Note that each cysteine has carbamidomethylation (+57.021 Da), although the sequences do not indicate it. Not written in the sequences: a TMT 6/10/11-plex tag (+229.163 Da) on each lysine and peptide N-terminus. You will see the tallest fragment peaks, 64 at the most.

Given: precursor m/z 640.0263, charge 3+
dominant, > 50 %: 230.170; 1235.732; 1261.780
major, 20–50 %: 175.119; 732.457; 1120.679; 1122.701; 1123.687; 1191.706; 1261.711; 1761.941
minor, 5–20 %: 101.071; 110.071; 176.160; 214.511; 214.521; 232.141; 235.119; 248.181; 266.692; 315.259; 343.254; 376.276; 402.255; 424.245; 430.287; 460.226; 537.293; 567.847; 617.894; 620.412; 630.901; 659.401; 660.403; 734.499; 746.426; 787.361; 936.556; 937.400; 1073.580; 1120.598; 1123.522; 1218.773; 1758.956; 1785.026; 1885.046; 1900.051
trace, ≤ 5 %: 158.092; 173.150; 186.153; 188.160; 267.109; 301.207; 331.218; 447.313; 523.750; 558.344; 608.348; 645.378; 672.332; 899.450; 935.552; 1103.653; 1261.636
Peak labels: y1 175.119, y2++ 266.692, y4 732.457, y5++ 424.245, y7 1073.580, y7++ 537.293, b1 331.218, b2 430.287, b3 558.344, b4 645.378, b5 746.426, y1-NH3 158.092, imm(Q) 101.071, whole tag 230.170
Top candidate: TVQSTVPEDAEKR
Reliability: strong, 90%
Other contenders: nothing close
Theoretical neutral mass: 1917.0573 Da
Error: -0.1 ppm
Backbone bonds with an ion: 10 of 12
Stretches of unproven order: P7-E8, A10-E11

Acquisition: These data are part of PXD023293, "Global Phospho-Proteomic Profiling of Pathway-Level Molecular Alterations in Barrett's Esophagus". organism=Homo sapiens. Experimental condition: material: esophageal biopsy; multiplexed: Barrett's esophagus, paired adjacent normal and non-Barrett's control biopsies. enzyme=trypsin. What were the spectra measured on? Q Exactive HF-X. Processing: isotope clusters collapsed and converted to charge 1; other peaks left as measured.